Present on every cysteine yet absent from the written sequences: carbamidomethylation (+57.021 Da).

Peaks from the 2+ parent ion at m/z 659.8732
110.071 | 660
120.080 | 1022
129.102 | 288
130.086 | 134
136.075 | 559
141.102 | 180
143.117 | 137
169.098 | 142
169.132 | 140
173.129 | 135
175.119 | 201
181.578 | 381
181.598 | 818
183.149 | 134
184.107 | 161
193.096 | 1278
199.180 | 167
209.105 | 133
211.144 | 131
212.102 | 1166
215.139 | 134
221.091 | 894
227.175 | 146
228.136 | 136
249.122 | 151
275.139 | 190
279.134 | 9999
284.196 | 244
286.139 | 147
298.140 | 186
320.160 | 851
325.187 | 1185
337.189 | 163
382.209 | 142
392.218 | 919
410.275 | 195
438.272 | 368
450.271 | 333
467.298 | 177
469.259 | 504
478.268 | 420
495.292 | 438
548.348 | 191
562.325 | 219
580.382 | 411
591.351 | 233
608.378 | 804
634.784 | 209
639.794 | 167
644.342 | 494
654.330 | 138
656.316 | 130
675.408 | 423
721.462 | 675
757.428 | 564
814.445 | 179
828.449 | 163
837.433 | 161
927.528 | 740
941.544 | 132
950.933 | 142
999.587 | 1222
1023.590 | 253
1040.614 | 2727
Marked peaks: 279.134 -> y2, 392.218 -> y3, 562.325 -> y5, 675.408 -> y6, 999.587 -> y9, 221.091 -> b2, 320.160 -> b3, 644.342 -> b6, 757.428 -> b7, 814.445 -> b8, 927.528 -> b9, 1040.614 -> b10, 1023.590 -> b10-NH3, 193.096 -> a2, 183.149 -> int IP-CO, 184.107 -> int PN-CO, 199.180 -> int LL-CO, 211.144 -> int IP, 212.102 -> int PN, 227.175 -> int LL, 228.136 -> int NL, 284.196 -> int LLG, 325.187 -> int PNL, 438.272 -> int PNLL, 495.292 -> int PNLLG, 608.378 -> int PNLLGI, 136.075 -> imm. Y
Sequence: GYVPNLLGIIPY
Confidence: 99%
Elemental formula: C65H99N13O16 | Backbone bonds with an ion: 7 of 11 | Protein's organism: Homo sapiens | Termini: one end was not made by the enzyme | Residues whose order the peaks leave open: G1-Y2, P4-L6, P11-Y12

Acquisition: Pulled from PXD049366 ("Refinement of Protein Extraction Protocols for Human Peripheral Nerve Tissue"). Species of origin: Homo sapiens. Recorded for this sample: material: sural nerve tissue, fresh frozen; extract: RIPA buffer then 8 M urea, Bullet Blender; dose: 4700 µg tissue. The proteins were cleaved with trypsin. The instrument in this experiment was Orbitrap Eclipse; ions were fragmented by HCD.